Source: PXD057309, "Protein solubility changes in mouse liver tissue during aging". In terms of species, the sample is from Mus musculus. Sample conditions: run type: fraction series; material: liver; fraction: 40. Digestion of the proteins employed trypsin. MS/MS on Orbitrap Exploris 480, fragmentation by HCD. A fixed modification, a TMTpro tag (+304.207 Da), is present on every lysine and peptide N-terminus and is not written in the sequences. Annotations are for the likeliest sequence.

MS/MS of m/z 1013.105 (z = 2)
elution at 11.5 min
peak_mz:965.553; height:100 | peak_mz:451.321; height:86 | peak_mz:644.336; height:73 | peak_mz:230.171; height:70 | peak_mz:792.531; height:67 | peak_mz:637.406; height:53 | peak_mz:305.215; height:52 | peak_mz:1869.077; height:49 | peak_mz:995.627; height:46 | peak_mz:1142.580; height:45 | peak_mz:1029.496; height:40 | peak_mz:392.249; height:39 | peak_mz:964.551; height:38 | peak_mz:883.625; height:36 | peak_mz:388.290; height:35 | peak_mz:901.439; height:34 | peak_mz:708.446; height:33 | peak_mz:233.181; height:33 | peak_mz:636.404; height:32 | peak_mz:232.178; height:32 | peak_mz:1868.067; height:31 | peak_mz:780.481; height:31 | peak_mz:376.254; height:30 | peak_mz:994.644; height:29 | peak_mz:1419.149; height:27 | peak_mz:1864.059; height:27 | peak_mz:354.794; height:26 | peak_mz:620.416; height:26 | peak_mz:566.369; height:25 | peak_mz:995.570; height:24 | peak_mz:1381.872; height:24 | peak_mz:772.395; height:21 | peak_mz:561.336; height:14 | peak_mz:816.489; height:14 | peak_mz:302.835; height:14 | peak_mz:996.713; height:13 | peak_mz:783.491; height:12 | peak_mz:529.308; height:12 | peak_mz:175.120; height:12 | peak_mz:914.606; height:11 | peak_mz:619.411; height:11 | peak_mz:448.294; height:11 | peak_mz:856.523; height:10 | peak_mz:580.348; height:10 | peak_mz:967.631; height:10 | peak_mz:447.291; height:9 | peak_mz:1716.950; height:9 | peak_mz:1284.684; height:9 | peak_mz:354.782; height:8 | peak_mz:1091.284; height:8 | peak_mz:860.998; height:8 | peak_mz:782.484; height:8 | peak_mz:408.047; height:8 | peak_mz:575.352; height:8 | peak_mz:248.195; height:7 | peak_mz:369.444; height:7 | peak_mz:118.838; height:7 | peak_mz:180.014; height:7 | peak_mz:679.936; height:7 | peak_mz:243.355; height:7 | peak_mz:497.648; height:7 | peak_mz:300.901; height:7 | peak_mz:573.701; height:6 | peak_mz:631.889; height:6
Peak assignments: 451.321 (y_1); 883.625 (y_2); 996.713 (y_3); 1381.872 (y_6); 392.249 (b_1); 529.308 (b_2); 644.336 (b_3); 772.395 (b_4); 901.439 (b_5); 1029.496 (b_6); 1142.580 (b_7); 305.215 (whole tag)
Proposed sequence: SHDQEQLKK
Confidence in the match: 0.99
Mods: only the fixed ones; Monoisotopic mass: 2024.1836 Da; Explained intensity: 29%; Backbone bonds with an ion: 8 of 8; Protein match: Acyl-coenzyme A synthetase ACSM3, mitochondrial (Acsm3, Q3UNX5); Species: Mus musculus; Order taken from the database: none